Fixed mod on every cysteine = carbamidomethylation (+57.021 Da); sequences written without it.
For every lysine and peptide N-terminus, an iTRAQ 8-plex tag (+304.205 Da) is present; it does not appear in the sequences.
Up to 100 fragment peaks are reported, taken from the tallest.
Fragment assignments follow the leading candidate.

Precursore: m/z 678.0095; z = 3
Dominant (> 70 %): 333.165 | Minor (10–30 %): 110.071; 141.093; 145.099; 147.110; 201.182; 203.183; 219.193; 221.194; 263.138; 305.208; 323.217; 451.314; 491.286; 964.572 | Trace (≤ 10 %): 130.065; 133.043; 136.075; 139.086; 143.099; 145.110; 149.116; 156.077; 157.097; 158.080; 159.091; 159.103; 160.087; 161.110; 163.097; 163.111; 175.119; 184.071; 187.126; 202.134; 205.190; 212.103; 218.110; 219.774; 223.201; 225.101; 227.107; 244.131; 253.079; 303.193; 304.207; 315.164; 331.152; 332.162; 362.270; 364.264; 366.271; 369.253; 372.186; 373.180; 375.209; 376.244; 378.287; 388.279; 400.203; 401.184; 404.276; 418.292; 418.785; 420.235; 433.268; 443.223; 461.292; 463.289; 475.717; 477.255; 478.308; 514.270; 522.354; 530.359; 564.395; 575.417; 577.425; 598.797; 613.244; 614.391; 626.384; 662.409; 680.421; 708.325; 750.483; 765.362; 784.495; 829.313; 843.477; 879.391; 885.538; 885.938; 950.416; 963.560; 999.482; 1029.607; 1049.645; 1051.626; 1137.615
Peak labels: 263.138 y2+ +PF | 433.268 b1+ +Q | 708.325 b3+ +CD | 879.391 b5+ +GN | 950.416 b6+ +A | 133.043 imm. C(cam)
Hits:
- QCDGNANCIKPF 70%
Observed mass: 2031.007 Da

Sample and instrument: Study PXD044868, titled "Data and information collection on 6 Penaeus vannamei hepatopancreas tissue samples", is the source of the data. The origin of the sample is Penaeus vannamei. Recorded for this sample: material: hepatopancreas; treatment: white spot syndrome virus infection; time: 12 h post infection. Peptides were generated by digestion with trypsin. The data come from Q Exactive HF.